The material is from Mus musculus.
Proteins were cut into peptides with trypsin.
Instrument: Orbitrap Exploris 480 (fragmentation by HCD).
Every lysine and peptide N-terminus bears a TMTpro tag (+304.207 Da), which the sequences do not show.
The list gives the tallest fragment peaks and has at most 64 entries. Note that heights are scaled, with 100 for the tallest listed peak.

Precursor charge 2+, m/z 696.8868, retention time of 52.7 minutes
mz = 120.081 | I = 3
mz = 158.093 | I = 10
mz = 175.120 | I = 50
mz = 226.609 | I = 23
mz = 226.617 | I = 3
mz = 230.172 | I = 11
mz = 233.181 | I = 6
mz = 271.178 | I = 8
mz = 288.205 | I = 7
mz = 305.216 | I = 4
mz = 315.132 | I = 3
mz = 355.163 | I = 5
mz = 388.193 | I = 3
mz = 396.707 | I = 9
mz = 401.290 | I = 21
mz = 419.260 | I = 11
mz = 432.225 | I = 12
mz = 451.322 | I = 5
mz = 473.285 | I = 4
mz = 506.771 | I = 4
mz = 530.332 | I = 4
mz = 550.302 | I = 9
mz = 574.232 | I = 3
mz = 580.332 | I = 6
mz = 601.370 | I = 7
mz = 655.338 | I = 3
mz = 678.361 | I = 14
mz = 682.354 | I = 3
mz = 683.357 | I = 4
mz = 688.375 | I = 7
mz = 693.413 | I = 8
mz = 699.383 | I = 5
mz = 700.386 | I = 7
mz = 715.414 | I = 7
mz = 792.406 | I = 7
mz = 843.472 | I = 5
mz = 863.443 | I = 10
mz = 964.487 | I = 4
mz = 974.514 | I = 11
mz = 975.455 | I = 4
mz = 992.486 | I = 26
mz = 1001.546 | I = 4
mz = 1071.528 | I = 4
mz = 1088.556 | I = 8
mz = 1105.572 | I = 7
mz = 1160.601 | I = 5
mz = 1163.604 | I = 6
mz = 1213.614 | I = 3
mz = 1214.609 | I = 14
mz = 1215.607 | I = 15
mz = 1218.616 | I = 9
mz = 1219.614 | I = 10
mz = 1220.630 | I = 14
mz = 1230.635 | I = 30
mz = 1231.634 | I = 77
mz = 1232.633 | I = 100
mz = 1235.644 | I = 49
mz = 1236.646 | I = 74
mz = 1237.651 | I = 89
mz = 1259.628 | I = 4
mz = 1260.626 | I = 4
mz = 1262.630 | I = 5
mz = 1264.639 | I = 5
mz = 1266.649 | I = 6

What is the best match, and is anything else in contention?
1. NMQNAEIIR (99%)

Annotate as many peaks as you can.
175.120: y1
288.205: y2
401.290: y3
530.332: y4
601.370: y5
715.414: y6
843.472: y7
974.514: y8
419.260: b1
550.302: b2
678.361: b3
792.406: b4
863.443: b5
992.486: b6
1105.572: b7
158.093: y1-17
271.178: y2-17
975.455: b6-17
964.487: a6
688.375: parent-17^2
315.132: internal NAE
305.216: cleaved tag
Likely interfering peptide: SSTIPEQLGR [z=2] - y4 473.285, b3 580.332, b4 693.413, y6 699.383